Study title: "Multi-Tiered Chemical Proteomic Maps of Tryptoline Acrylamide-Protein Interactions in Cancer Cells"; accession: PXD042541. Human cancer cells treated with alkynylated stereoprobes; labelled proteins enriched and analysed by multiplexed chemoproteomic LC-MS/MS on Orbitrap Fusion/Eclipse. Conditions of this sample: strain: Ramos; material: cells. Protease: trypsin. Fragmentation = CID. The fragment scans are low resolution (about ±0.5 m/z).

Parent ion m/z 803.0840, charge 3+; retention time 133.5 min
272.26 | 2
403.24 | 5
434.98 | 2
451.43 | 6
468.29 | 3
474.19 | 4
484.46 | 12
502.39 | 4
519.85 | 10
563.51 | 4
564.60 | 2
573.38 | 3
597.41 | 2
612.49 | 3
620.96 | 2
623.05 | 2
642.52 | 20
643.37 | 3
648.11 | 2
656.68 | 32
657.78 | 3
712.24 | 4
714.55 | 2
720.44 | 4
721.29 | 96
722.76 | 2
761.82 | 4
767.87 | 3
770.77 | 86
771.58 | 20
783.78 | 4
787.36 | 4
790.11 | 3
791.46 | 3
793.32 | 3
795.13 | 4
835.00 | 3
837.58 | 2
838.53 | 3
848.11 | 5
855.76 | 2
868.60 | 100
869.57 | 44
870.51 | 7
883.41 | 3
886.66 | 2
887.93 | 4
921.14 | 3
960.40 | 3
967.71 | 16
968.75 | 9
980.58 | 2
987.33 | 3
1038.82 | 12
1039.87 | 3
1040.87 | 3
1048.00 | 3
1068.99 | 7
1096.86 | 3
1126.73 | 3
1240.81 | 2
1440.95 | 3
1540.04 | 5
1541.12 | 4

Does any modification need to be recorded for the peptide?
Yes, namely a TMTpro tag on the N-terminus, carbamidomethylation on C3 and carbamidomethylation on C15.

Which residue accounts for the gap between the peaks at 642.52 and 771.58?
The gap is 129.06, which matches glutamate (E), residue mass 129.04.

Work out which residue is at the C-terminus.
Arginine [R].

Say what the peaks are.
y2 272.26, y7^2 434.98, y8^2 or b5^2 484.46, b6^2 519.85, y5 642.52, y5 isotope 643.37, b9^2 656.68, b10^2 or y13^2 721.29, b11^2 770.77, y6 771.58, y7 868.60, y7 isotope 869.57, y8 or b5 967.71, b6 1038.82, b6 isotope 1039.87, y9 1096.86, b8 1240.81, b11 1540.04, b11 isotope 1541.12

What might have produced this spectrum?
[TMTpro]-YLC[Carbamidomethyl]LLASDAEVPEPC[Carbamidomethyl]LPR
Confidence: very high, 99%

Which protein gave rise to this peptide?
DNA-directed RNA polymerase, mitochondrial (POLRMT, O00411), residues 533 to 550.

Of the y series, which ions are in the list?
y2, y5, y6, y7 and y9.